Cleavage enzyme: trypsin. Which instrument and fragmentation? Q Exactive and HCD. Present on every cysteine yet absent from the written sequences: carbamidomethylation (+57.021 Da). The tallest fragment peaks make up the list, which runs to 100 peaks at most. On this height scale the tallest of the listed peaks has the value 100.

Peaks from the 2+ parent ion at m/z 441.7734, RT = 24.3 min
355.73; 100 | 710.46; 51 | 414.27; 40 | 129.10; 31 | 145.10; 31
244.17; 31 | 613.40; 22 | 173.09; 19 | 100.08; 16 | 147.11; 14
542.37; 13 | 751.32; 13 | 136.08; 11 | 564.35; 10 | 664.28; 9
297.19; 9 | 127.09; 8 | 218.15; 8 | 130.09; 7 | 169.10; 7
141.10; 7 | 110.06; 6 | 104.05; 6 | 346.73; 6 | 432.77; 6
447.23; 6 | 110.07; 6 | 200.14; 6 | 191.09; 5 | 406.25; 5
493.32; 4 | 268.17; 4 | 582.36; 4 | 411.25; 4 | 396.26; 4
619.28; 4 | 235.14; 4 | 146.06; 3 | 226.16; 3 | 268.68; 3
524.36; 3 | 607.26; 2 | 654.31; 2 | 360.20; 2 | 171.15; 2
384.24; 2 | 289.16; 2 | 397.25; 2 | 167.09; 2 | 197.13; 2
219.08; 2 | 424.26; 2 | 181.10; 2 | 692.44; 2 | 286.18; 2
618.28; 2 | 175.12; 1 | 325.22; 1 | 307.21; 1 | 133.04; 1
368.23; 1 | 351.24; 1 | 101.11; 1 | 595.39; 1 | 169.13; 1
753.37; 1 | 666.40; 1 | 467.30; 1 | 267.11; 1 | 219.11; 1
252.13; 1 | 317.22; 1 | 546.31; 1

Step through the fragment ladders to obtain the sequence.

For the precursor at m/z 441.7734 in charge state 2+, the neutral mass is 881.532 Da.

y ladder as read from the C-terminus, with water plus a proton (19.018) as the base:
y1 147.11: +128.09 = K
y2 218.15: +71.04 = A
y3 317.22: +99.07 = V
y4 414.27: +97.05 = P
y5 542.37: +128.10 = K
y6 613.40: +71.03 = A
y7 710.46: +97.06 = P
MH+ minus the last y ion: 172.08 = a mass that would fit A + T

The steps fix (172.08 Da)PAKPVAK, where a mass stands for residues that they leave open.

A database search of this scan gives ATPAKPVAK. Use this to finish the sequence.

172.08 Da is AT, whose residues add up to 172.085.
Calculated mass 881.533 Da; observed 881.532 Da.

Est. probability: 0.99
Annotated peaks: {"K immonium": 101.11, "y1-H2O": 129.10, "y1-NH3": 130.09, "PA-CO internal": 141.10, "a2": 145.10, "y1": 147.11, "PA internal": 169.10, "PV-CO internal": 169.13, "b2": 173.09, "PV internal": 197.13, "y2-H2O": 200.14, "y2": 218.15, "KP internal": 226.16, "b5(2+)": 235.14, "b3-H2O": 252.13, "PVA internal": 268.17, "PAK internal": 297.19, "y6(2+)": 307.21, "y3": 317.22, "KPV internal": 325.22, "y7(2+)": 355.73, "y4-H2O": 396.26, "y8(2+)": 406.25, "y4": 414.27, "p-H2O(2+)": 432.77, "PAKPV internal": 493.32, "y5": 542.37, "PAKPVA internal": 564.35, "y6": 613.40, "y7": 710.46}
Probably co-isolated: MSGCSAGGR, 2+, precursor 441.68. Ions: y1 175.12, b2 219.08, y3 289.16, y4 360.20, y5 447.23, y6 607.26, y7 664.28, y8 751.32